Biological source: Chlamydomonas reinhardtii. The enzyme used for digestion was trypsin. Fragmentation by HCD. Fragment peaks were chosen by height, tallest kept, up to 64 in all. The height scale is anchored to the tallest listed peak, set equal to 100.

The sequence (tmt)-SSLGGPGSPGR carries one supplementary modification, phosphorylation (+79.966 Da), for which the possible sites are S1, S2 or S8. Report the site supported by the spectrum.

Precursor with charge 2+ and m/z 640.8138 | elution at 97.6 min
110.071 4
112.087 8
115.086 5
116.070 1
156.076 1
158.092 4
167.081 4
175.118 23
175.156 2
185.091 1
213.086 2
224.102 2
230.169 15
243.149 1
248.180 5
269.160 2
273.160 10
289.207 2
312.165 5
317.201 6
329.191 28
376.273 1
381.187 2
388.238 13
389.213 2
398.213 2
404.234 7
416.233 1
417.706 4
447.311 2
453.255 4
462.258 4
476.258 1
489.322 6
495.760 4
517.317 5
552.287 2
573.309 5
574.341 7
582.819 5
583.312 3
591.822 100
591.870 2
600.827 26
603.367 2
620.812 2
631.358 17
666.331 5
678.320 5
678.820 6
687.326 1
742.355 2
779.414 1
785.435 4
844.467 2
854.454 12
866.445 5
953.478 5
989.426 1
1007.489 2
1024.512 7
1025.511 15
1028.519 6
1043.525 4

The observation of b(2) at 404.234, b(4) at 574.341 and b(5) at 631.358 is consistent with S8 and inconsistent with S2. The ions b(2) at 404.234, b(4) at 574.341 and b(5) at 631.358 fit S8 and not S1. The site is S8, and the peptide is written (tmt)-SSLGGPGS(ph)PGR.

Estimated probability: 99%
Peak identities:
y(1) +R 175.118
y(3) +PG 329.191
b(1) +(tmt)-S 317.201
b(2) +S 404.234
b(3) +L 517.317
b(4) +G 574.341
b(5) +G 631.358
b(7) +PG 785.435
y(1)-NH3 158.092
y(3)-NH3 312.165
y(4)-H3PO4 398.213
y(6)-H3PO4 552.287
y(8)-H3PO4 666.331
y(9)-H3PO4 779.414
y(10)-H3PO4 866.445
b(8)-H3PO4 854.454
a(1) 289.207
a(3) 489.322
a(5) 603.367
precursor-H3PO4 2+ 591.822
R-NH3 immonium 112.087
intact tag 230.169